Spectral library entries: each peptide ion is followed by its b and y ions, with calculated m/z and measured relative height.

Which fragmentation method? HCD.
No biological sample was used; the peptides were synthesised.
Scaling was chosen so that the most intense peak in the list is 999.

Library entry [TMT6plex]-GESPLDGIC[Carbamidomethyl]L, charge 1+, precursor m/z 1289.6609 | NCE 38
287.192	230	b1
292.133	100	y2
416.234	699	b2
503.266	719	b3
600.319	80	b4
713.403	150	b5
828.430	999	b6
885.452	440	b7
998.536	60	b8

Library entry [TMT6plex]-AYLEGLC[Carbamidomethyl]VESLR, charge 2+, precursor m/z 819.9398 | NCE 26
175.119	749	y1
301.207	999	b1
375.235	500	y3
464.271	749	b2
577.355	500	b3
706.397	749	b4
763.419	250	b5

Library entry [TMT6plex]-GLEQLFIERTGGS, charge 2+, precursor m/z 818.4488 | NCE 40
106.050	40	y1
163.071	70	y2
220.093	10	y3
287.192	629	b1
321.140	80	y4
400.276	430	b2
477.242	460	y5
490.264	10	y9²⁺
529.318	639	b3
606.284	130	y6
657.377	999	b4
658.382	290	b9²⁺
708.906	10	b10²⁺
719.368	120	y7
737.417	20	b11²⁺
765.927	50	b12²⁺
770.461	839	b5
866.437	170	y8
917.529	539	b6
979.521	110	y9
1030.613	120	b7
1107.579	180	y10
1159.656	80	b8
1236.622	80	y11
1349.706	30	y12

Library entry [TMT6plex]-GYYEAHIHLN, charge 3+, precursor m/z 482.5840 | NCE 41
133.061	220	y1
246.145	40	y2
287.192	260	b1
383.204	80	y3
450.255	679	b2
475.732	150	b6²⁺
496.288	20	y4
613.318	370	b3
633.347	10	y5
742.361	729	b4
813.398	999	b5
950.457	240	b6
1063.541	30	b7